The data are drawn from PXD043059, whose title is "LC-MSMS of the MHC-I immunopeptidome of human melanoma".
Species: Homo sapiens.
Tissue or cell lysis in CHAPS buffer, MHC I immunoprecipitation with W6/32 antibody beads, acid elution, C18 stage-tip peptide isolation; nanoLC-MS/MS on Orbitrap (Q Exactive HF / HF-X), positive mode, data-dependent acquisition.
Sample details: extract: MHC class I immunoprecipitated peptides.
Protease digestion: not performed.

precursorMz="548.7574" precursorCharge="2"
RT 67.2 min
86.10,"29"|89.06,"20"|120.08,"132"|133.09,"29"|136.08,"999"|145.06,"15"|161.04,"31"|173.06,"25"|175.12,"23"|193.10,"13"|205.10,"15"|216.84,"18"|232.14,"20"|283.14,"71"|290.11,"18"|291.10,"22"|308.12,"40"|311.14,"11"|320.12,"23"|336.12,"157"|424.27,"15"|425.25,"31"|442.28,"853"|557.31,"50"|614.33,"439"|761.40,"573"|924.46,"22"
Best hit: DGYFGDPLGR
ID confidence: 0.99
Alternative assignments: none
Mods: none
Matched intensity: 96%
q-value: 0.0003
Protein's organism: Homo sapiens
Residues whose order the peaks leave open: D1-G2, P7-L8
Peaks accounted for: 86.10 imm L/I, 120.08 imm F, 136.08 imm Y, 145.06 a2, 173.06 b2, 175.12 y1, 205.10 FG internal, 232.14 y2, 283.14 YF-CO internal, 308.12 a3, 311.14 YF internal, 320.12 FGD internal, 336.12 b3, 424.27 y4-H2O, 425.25 y4-NH3, 442.28 y4, 557.31 y5, 614.33 y6, 761.40 y7, 924.46 y8